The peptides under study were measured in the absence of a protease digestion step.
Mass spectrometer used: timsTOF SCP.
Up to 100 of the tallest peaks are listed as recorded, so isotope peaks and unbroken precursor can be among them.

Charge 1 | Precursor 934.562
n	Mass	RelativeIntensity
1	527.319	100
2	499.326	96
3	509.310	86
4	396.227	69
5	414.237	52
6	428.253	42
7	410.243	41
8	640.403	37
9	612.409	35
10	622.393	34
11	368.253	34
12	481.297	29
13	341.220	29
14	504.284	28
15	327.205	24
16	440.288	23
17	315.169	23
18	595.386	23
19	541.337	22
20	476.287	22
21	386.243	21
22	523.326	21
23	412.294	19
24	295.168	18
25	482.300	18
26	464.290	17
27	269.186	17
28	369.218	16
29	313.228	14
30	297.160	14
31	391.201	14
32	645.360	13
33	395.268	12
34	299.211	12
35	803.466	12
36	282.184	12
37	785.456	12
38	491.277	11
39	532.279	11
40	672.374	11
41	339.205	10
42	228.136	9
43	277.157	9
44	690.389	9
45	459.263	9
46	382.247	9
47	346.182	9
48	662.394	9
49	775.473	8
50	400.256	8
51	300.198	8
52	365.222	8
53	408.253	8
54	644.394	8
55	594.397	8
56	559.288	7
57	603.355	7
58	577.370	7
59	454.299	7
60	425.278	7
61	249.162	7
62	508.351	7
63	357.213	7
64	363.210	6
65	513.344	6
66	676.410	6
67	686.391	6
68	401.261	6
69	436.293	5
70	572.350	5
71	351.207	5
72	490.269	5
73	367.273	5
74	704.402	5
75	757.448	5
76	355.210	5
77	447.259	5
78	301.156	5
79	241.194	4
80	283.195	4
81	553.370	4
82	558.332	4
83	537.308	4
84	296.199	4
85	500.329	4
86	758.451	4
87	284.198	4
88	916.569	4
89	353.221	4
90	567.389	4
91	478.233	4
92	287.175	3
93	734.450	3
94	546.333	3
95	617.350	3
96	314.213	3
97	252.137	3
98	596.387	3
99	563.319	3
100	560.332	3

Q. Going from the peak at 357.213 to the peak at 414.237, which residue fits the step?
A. Gap: 57.024 | Match: glycine (G) | Residue mass: 57.021

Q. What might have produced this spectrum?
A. SLVGGLLYL [99%]

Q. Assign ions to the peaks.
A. {"228.136": "internal-GGL", "277.157": "y2-H2O", "284.198": "internal-GLL", "295.168": "y2", "300.198": "b3", "327.205": "internal-LVGG", "339.205": "b4-H2O", "341.220": "internal-GGLL", "357.213": "b4", "386.243": "a5", "396.227": "b5-H2O", "408.253": "y3", "414.237": "b5", "447.259": "internal-GLLY", "499.326": "a6", "500.329": "a6 iso1", "509.310": "b6-H2O", "527.319": "b6", "612.409": "a7", "622.393": "b7-H2O", "640.403": "b7", "734.450": "y7", "775.473": "a8", "785.456": "b8-H2O", "803.466": "b8", "916.569": "precursor-H2O"}

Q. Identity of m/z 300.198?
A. mz=300.198; ion=b3; description=the first 3 residues (SLV), charge 1+

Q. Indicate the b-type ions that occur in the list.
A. b3, b4, b5, b6, b7 and b8.

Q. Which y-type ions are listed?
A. y2, y3 and y7.